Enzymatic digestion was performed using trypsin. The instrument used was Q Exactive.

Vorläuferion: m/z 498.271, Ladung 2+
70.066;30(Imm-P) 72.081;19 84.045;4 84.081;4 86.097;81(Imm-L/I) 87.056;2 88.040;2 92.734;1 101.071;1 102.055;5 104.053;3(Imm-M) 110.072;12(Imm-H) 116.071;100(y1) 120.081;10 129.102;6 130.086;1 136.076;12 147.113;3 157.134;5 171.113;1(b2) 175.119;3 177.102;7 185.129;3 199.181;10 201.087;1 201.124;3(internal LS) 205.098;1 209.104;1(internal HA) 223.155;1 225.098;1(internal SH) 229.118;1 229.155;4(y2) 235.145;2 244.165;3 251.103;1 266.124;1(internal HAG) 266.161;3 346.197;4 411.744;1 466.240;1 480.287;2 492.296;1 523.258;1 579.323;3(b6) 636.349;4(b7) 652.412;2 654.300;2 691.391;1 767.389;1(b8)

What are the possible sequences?
LGLSHAGMLP
Confidence: 98%

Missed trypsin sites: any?
None were missed.